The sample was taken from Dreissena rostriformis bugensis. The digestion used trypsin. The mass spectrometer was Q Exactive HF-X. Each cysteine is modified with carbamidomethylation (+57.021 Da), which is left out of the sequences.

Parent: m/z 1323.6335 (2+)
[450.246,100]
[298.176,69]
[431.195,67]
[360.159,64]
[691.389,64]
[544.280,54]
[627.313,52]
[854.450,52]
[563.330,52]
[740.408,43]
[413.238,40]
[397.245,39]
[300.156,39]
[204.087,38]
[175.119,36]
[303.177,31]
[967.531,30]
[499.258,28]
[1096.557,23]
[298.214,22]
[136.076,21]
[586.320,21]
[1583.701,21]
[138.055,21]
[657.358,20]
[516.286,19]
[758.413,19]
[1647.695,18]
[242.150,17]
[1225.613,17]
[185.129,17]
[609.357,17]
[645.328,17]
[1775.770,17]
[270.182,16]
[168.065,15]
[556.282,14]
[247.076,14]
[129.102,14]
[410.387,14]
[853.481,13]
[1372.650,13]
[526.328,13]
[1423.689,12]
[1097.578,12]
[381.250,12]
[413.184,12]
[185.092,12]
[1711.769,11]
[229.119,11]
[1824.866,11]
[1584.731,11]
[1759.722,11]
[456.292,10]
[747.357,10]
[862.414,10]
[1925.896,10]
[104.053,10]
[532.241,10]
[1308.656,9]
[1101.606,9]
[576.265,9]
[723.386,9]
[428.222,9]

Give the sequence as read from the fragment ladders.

The precursor is at m/z 1323.6335, its charge is 2+, and its neutral mass is 2645.252 Da.

y ladder (C-terminus first), start = water + proton (19.018):
y1 175.119: +156.101 = R
y2 303.177: +128.058 = Q
y3 450.246: +147.069 = F
y4 563.330: +113.084 = L/I
y5 691.389: +128.059 = Q
y6 854.450: +163.061 = Y
y7 967.531: +113.081 = L/I
y9 1225.613: +258.082 = perhaps E + E
y10 1372.650: +147.037 = M(+15.99)
y12 1647.695: +275.045 = possibly C(+57.02) + D
y13 1775.770: +128.075 = Q
What remains between the final y ion and the whole peptide (MH+)? 870.49 = an unresolved gap

Starting from a proton (1.007), the b series reads from the N-terminus:
b2 247.076: +246.069 = possibly D + M
b3 360.159: +113.083 = L/I
b4 431.195: +71.036 = A
b5 544.280: +113.085 = L/I
b6 657.358: +113.078 = L/I
b7 758.413: +101.055 = T

Across the two ladders, b 758.413 to the complement of y 1775.770: 113.08 = L/I

From these steps alone: {246.069}LALLTLQ{275.045}M[Oxidation]{258.082}LYQLFQR. Leu and Ile weigh the same, so both are written L.

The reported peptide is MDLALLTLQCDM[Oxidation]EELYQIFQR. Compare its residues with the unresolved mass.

246.069 Da is MD, whose residues add up to 246.067.
275.045 Da is C[Carbamidomethyl]D, whose residues add up to 275.058.
258.082 Da is EE, whose residues add up to 258.085.
Total: 2645.254 Da calculated, 2645.252 Da from the precursor.

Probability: 0.99
Matched peaks: 175.119 (y1); 303.177 (y2); 450.246 (y3); 563.330 (y4); 691.389 (y5); 854.450 (y6); 967.531 (y7); 1225.613 (y9); 1372.650 (y10); 1647.695 (y12); 1775.770 (y13); 247.076 (b2); 360.159 (b3); 431.195 (b4); 544.280 (b5); 657.358 (b6); 758.413 (b7); 1308.656 (y10-CH4SO); 1423.689 (y11-CH4SO); 1711.769 (y13-CH4SO); 1824.866 (y14-CH4SO); 1925.896 (y15-CH4SO); 413.184 (b4-H2O); 740.408 (b7-H2O); 853.481 (b8-H2O); 516.286 (a5); 185.129 (int LA); 229.119 (int DL); 242.150 (int LQ); 298.214 (int LAL); 300.156 (int DLA); 413.238 (int DLAL); 104.053 (imm. M); 136.076 (imm. Y)